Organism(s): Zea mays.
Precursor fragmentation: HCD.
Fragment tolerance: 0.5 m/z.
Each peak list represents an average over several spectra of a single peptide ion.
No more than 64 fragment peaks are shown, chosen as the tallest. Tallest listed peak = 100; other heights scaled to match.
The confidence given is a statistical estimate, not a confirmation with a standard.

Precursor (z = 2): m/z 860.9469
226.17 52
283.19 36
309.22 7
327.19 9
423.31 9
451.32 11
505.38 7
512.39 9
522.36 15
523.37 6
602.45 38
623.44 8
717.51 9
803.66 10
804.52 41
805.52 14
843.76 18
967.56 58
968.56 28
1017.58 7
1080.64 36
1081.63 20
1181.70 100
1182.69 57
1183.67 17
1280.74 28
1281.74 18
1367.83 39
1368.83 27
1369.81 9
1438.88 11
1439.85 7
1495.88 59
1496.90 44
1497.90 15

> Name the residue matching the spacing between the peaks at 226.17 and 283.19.
The residue mass of glycine (G) is 57.02, which matches the gap of 57.02.

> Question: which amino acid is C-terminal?
Arginine, i.e. R.

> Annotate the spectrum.
m/z 602.45: y6
m/z 717.51: y7
m/z 804.52: y8
m/z 967.56: y9
m/z 1080.64: y10
m/z 1181.70: y11
m/z 1280.74: y12
m/z 1367.83: y13
m/z 1438.88: y14
m/z 1495.88: y15
m/z 226.17: b2
m/z 283.19: b3
m/z 803.66: y16-H2O++
m/z 423.31: b5-H2O
m/z 522.36: b6-H2O
m/z 623.44: b7-H2O
m/z 512.39: a6
m/z 805.52: y8 M+1
m/z 968.56: y9 M+1
m/z 1081.63: y10 M+1
m/z 1182.69: y11 M+1
m/z 1281.74: y12 M+1
m/z 1368.83: y13 M+1
m/z 1439.85: y14 M+1
m/z 1496.90: y15 M+1

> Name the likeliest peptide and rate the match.
PQGASVTLYSDLVSGAR
P(correct): 0.99
Alternative assignments: none found

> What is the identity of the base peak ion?
The ion observed at m/z 1181.70 is y11. It represents the last 11 residues (TLYSDLVSGAR), charge 1+.

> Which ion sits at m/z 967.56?
What appears at m/z 967.56 is y9, namely the last 9 residues (YSDLVSGAR), charge 1+.

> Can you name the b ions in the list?
b2 and b3.